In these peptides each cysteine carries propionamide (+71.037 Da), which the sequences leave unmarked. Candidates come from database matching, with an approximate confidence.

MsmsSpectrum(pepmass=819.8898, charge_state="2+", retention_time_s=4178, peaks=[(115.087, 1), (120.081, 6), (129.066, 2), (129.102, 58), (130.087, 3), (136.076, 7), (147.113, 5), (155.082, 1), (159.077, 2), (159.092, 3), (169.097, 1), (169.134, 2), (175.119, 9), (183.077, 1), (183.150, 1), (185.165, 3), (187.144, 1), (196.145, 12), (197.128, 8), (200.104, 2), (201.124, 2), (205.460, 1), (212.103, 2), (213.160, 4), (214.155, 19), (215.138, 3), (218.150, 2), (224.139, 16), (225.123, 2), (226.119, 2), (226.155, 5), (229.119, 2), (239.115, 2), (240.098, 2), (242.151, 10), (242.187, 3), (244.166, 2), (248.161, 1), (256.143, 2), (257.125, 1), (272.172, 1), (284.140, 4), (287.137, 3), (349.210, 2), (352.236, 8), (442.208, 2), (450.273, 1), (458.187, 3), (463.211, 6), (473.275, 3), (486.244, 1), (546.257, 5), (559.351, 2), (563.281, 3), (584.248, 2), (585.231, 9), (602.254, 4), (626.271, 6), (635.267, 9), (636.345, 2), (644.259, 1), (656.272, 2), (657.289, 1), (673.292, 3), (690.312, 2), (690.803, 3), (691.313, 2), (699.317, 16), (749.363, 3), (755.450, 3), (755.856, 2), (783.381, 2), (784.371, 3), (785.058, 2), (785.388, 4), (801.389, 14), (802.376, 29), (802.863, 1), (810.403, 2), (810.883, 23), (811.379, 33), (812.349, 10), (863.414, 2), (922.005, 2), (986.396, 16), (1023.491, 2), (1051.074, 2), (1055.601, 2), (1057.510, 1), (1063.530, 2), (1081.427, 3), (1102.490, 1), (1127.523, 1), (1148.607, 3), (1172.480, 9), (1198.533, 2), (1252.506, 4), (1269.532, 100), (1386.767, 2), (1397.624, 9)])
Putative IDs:
  QLKPWCWYCNR: almost certain
Modified residues: only the fixed ones | Formula: C75H107N21O17S2 | Monoisotopic mass: 1637.7595 Da | Precursor error: +3.4 ppm | Backbone bonds with an ion: 9 of 10 | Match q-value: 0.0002 | Protein match: BUB3-interacting and GLEBS motif-containing protein ZNF207 (ZNF207, O43670) | Protein positions: 8-18 | Neutral mass: 1637.765 Da | Stretches of unproven order: C9-N10
Annotation:
- 175.12: y1
- 463.21: y3
- 626.27: y4
- 812.35: y5
- 986.40: y6
- 1172.48: y7
- 1269.53: y8
- 635.27: y8++
- 1397.62: y9
- 699.32: y9++
- 755.86: y10++
- 242.15: b2
- 1252.51: y8-NH3
- 690.80: y9-NH3++
- 224.14: b2-H2O
- 225.12: b2-NH3
- 352.24: b3-H2O
- 450.27: b4-NH3
- 636.35: b5-NH3
- 810.40: b6-NH3
- 214.16: a2
- 810.88: parent-H2O++
- 811.38: parent-NH3++
- 226.16: int. KP
- 242.19: int. LK
- 256.14: int. PW-CO
- 284.14: int. PW
- 458.19: int. PWC
- 136.08: imm Y
- 159.09: imm W

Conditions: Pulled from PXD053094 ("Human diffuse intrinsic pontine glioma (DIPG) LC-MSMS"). The sample was taken from Homo sapiens. Proteins were digested with trypsin. Peptides were fragmented with HCD and the spectra were recorded on Q Exactive HF.